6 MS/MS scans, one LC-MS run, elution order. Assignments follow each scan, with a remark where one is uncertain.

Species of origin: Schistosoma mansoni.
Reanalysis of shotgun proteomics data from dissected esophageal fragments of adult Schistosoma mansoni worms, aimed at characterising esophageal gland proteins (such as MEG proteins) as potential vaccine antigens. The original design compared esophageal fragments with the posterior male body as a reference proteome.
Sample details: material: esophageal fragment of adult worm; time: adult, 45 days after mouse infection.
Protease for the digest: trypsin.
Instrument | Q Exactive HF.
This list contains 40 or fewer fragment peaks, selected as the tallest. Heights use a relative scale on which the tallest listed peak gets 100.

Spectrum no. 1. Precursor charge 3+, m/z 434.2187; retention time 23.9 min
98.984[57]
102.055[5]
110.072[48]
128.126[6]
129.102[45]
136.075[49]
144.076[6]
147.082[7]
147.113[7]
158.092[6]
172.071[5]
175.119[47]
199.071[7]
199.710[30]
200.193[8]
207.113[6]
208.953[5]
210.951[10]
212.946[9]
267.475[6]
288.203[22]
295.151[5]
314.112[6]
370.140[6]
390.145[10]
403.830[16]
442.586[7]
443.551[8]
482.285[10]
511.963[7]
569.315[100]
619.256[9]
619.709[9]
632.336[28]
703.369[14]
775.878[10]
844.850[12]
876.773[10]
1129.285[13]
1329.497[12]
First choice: (+57.02)-GGAM(+15.99)QTISAVHR (70%)
Measured neutral mass: 1299.634 Da
Ions assigned: 110.072 = immonium H, 144.076 = a2, 158.092 = y1-NH3, 172.071 = b2, 175.119 = y1, 295.151 = y2-NH3, 390.145 = b4, 482.285 = y4, 569.315 = y5, 619.256 = b6

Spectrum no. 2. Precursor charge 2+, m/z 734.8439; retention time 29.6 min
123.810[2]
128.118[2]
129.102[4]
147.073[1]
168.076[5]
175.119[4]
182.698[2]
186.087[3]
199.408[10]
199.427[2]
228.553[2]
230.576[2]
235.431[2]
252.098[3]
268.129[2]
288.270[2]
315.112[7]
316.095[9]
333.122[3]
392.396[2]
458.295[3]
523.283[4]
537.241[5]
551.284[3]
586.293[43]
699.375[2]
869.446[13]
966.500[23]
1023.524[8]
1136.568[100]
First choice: QGM(+15.99)P(+15.99)GPP(+15.99)GLP(+15.99)GPSGR (70%)
Measured neutral mass: 1467.673 Da
Ions assigned: 168.076 = b2-H2O, 175.119 = y1, 186.087 = b2, 268.129 = internal P(+15.99)GP, 315.112 = b3-H2O, 316.095 = b3-NH3, 333.122 = b3, 551.284 = internal P(+15.99)GPP(+15.99)GL, 586.293 = y6, 699.375 = y7, 869.446 = y9, 966.500 = y10, 1023.524 = y11, 1136.568 = y12

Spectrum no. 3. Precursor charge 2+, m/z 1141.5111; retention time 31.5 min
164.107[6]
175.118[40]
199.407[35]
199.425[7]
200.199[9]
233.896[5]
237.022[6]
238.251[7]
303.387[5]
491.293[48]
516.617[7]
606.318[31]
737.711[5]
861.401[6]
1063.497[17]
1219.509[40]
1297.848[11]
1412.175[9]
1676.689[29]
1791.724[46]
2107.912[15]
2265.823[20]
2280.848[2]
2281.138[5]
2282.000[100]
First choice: LIGANPSGEGGEDENVDDTSKR, carrying a sodium ion in place of a proton (+21.982 Da) at an undetermined site (40%)
Measured neutral mass: 2281.008 Da
Ions assigned: 175.118 = y1, 491.293 = y4, 606.318 = y5, 861.401 = b9, 1063.497 = y9, 1219.509 = b13, 1676.689 = b17, 1791.724 = b18, 2107.912 = b21, 2282.000 = prec

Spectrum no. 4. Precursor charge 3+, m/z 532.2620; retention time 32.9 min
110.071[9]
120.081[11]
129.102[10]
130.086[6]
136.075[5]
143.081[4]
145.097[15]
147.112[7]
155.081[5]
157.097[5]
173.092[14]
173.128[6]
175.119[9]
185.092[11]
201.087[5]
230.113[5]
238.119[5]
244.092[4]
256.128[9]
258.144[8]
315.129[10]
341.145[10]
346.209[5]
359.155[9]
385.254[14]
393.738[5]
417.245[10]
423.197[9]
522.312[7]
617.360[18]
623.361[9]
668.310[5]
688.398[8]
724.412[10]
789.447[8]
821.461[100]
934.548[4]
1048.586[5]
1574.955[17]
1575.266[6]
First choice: (+57.02)-ATEMSTQTASLAAQK (40%); or ATE(+57.02)MSTQTASLAAQK (30%)
These differ only in where the modification sits.
Measured neutral mass: 1593.764 Da
Ions assigned, taking the likeliest candidate: 129.102 = y1-H2O, 130.086 = y1-NH3, 147.112 = y1, 230.113 = b2, 258.144 = y2-NH3, 341.145 = b3-H2O, 346.209 = y3, 359.155 = b3, 417.245 = y4, 617.360 = y6, 688.398 = y7, 789.447 = y8

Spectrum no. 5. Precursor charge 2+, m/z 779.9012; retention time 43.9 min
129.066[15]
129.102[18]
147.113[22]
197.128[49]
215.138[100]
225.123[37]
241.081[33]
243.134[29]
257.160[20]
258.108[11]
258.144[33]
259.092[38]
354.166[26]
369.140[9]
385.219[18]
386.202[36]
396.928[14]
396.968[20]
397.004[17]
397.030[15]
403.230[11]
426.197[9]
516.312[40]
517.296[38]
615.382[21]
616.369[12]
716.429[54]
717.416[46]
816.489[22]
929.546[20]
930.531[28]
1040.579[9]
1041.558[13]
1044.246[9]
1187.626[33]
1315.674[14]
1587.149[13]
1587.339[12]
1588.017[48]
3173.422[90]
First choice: ELEEQN(+0.98)VTVLQQK (45%); or ELEEQ(+0.98)NVTVLQQK (5%)
These differ only in where the modification sits.
Measured neutral mass: 1557.788 Da
Ions assigned, taking the likeliest candidate: 129.102 = y1-H2O, 147.113 = y1, 215.138 = a2, 225.123 = b2-H2O, 241.081 = internal EE-H2O, 243.134 = b2, 257.160 = y2-H2O, 258.108 = internal EQ, 258.144 = y2-NH3, 259.092 = internal EE, 354.166 = b3-H2O, 385.219 = y3-H2O, 386.202 = y3-NH3, 403.230 = y3, 516.312 = y4, 615.382 = y5, 716.429 = y6, 930.531 = y8, 1040.579 = y9-H2O, 1041.558 = y9-NH3, 1187.626 = y10

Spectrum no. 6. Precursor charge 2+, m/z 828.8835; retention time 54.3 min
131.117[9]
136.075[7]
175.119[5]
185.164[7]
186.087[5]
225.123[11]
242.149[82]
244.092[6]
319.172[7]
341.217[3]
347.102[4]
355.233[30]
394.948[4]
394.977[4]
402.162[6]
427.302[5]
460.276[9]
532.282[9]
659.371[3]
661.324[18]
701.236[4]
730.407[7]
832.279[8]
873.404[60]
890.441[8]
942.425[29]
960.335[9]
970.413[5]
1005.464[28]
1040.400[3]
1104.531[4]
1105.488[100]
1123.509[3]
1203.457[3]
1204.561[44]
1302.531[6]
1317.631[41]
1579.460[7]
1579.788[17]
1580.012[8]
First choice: IQIVYS(+79.97)PDENVSGR (99%)
Error: -1.9 ppm | Intensity explained: 74% | Cleavages seen: 9 of 13 | Measured neutral mass: 1655.752 Da
Ions assigned: 136.075 = immonium Y, 175.119 = y1, 225.123 = b2-NH3, 242.149 = b2, 244.092 = internal EN, 319.172 = y3, 341.217 = internal QIV, 355.233 = b3, 532.282 = y5, 661.324 = y6, 873.404 = y8, 942.425 = y9-H3PO4, 1040.400 = y9, 1105.488 = y10-H3PO4, 1203.457 = y10, 1204.561 = y11-H3PO4, 1302.531 = y11, 1317.631 = y12-H3PO4